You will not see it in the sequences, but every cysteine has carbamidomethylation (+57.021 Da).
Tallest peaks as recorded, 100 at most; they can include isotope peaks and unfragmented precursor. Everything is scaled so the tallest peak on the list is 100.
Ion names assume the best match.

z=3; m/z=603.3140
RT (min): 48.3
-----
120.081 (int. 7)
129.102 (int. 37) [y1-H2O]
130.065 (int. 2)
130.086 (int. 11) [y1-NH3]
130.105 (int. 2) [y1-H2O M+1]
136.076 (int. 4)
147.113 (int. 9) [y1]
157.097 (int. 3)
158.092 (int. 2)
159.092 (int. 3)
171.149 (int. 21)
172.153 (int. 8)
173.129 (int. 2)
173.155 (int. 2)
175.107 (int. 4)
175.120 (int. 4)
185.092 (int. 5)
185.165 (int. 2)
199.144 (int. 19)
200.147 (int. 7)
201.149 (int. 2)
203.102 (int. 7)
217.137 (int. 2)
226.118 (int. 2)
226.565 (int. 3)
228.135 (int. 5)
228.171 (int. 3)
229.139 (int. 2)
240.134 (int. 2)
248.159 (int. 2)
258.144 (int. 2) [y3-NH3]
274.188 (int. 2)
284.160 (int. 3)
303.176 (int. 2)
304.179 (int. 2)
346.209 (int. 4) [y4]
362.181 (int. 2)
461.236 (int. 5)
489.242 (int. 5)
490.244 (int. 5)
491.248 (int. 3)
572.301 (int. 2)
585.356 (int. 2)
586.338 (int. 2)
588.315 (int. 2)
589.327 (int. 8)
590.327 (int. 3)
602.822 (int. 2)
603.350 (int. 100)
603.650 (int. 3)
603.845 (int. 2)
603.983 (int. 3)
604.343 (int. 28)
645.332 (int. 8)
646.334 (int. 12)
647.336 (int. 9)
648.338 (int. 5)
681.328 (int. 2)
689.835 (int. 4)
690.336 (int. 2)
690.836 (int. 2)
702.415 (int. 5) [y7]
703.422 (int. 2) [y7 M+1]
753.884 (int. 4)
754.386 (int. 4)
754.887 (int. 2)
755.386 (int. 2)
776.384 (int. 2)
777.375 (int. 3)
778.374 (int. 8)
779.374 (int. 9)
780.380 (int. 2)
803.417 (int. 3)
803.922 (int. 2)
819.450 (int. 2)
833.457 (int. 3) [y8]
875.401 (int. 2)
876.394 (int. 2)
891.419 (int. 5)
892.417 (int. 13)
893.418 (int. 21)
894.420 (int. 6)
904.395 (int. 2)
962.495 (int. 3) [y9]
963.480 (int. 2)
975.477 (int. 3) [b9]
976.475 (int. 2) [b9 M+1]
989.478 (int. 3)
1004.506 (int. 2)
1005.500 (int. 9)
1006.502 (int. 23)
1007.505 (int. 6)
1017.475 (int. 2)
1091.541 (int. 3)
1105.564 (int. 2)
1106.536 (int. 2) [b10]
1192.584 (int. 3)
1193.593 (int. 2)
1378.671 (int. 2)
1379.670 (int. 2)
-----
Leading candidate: GTTM[Oxidation]NLIVEMVKEAGAK
Conf.: 0.90
Next best: n/a
Modifications: oxidation on M4 | Theoretical neutral mass: 1806.9220 Da | Precursor error: -1.0 ppm | Share of listed intensity explained: 14% | Cleavages seen: 5 of 16 | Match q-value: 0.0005 | Source protein: Amidophosphoribosyltransferase (purF, A0A7C4VUW3) | Organism: Fervidobacterium pennivorans

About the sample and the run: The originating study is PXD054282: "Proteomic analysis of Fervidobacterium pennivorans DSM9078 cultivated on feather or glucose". This sample is of Fervidobacterium pennivorans DSM 9078 origin. Sample conditions: strain: DSM 9078; genome: CP003260. enzyme=trypsin. Acquisition instrument: Orbitrap Exploris 480.